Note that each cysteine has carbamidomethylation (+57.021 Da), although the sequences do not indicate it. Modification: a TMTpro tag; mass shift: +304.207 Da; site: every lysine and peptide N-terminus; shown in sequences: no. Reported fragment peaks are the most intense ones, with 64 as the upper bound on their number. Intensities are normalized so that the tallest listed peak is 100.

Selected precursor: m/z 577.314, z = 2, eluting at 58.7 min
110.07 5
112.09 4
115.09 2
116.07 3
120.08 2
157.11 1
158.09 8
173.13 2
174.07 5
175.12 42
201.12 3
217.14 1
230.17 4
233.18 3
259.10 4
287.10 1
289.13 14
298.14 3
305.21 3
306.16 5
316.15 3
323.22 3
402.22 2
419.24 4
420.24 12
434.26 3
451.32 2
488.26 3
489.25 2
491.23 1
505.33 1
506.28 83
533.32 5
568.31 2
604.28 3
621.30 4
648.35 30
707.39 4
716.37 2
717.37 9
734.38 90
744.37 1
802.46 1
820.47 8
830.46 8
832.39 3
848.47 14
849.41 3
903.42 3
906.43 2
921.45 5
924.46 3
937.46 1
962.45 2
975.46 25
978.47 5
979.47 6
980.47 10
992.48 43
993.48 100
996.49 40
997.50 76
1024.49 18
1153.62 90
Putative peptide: DIDSLMR 99%
PTMs: only the fixed ones; Formula: C42[13C]7H85N11[15N]2O16S; Intensity explained: 54%; Species: Rattus norvegicus; Order not shown by the fragments: none
Annotation: 112.09 -> imm R-NH3 | 157.11 -> y_1-H2O | 158.09 -> y_1-NH3 | 173.13 -> internal-SL-CO | 175.12 -> y_1 | 201.12 -> internal-SL | 289.13 -> y_2-NH3 | 298.14 -> internal-IDS-H2O | 305.21 -> cleaved tag | 306.16 -> y_2 | 316.15 -> internal-IDS | 402.22 -> y_3-NH3 | 419.24 -> y_3 | 420.24 -> b_1 | 488.26 -> y_4-H2O | 489.25 -> y_4-NH3 | 505.33 -> a_2 | 506.28 -> y_4 | 533.32 -> b_2 | 568.31 -> prec-H2O++ | 604.28 -> y_5-NH3 | 621.30 -> y_5 | 648.35 -> b_3 | 716.37 -> y_6-H2O | 717.37 -> b_4-H2O | 734.38 -> y_6 | 820.47 -> a_5 | 830.46 -> b_5-H2O | 848.47 -> b_5 | 1153.62 -> prec

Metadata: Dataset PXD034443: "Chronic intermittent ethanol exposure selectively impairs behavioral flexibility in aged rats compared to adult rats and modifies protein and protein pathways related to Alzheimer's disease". In terms of species, the sample is from Rattus norvegicus. Sample conditions: material: hippocampus; time: aged (70 weeks old at start); tmt mix: ethanol gavage and water gavage rats; fraction: 22. The peptides come from proteins digested with trypsin. Mass spectrometer: Q Exactive HF.